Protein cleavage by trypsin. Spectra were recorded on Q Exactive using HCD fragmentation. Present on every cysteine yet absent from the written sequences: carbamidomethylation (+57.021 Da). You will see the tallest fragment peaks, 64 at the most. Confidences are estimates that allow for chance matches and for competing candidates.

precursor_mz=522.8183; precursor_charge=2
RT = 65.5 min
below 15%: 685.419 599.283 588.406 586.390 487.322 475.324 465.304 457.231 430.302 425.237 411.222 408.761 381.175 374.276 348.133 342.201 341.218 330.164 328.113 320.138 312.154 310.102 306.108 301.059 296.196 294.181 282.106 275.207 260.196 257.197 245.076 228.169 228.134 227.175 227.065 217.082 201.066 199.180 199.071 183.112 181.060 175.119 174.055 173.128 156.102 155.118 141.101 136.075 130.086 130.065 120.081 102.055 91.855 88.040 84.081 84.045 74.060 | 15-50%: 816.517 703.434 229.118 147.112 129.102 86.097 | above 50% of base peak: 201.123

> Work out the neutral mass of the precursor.
1043.622 Da, from (m/z − 1.00728) × 2.

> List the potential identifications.
DLLDLTVKK, 0.99

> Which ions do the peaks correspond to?
147.11 y1, 275.21 y2, 374.28 y3, 475.32 y4, 588.41 y5, 703.43 y6, 816.52 y7, 408.76 y7++, 465.30 y8++, 229.12 b2, 342.20 b3, 457.23 b4, 129.10 y1-H2O, 130.09 y1-NH3, 257.20 y2-H2O, 685.42 y6-H2O, 88.04 a1, 201.12 a2, 199.18 LL-CO internal, 227.18 LL internal, 228.17 VK internal, 312.15 DLT-H2O internal, 330.16 DLT internal, 74.06 imm(T), 84.08 imm(K-NH3), 86.10 imm(L/I)

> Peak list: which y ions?
y1, y2, y3, y4, y5, y6, y7 and y8.

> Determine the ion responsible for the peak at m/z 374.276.
At m/z 374.276 the ion is y3, which denotes the last 3 residues (VKK), charge 1+.